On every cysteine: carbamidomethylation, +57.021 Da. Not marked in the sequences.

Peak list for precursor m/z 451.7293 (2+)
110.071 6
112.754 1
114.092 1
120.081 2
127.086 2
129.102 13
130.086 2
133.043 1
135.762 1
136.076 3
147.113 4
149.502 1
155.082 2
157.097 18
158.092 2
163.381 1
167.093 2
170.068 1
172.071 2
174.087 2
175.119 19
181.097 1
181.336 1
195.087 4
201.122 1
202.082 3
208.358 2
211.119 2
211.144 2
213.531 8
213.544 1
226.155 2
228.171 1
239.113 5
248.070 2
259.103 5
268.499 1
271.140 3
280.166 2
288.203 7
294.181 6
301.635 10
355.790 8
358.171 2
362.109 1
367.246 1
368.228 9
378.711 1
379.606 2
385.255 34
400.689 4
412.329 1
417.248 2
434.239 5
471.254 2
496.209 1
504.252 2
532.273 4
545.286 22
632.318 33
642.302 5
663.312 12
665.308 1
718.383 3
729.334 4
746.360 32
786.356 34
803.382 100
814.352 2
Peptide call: VGNSCPIR (0.99)
Modifications: only the fixed ones | Cleavages seen: 7 of 7
Fragment ions: 175.119 is y1, 288.203 is y2, 385.255 is y3, 545.286 is y4, 632.318 is y5, 746.360 is y6, 803.382 is y7, 157.097 is b2, 271.140 is b3, 358.171 is b4, 158.092 is y1-NH3, 367.246 is y3-H2O, 368.228 is y3-NH3, 729.334 is y6-NH3, 786.356 is y7-NH3, 129.102 is a2, 172.071 is internal GN, 174.087 is internal NS-CO, 202.082 is internal NS, 211.144 is internal PI, 248.070 is internal SC, 259.103 is internal GNS, 362.109 is internal NSC, 133.043 is C(cam) immonium

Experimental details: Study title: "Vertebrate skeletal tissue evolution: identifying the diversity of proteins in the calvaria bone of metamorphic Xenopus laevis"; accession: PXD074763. The sample is from Xenopus laevis. Experimental condition: material: calvaria bone (frontoparietal); time: stage NF60 (metamorphic tadpole). The peptides come from proteins digested with trypsin. Which instrument? Q Exactive HF-X. Peaks come from MaxQuant's processed lists, in which most multiply charged fragments are given as 1+.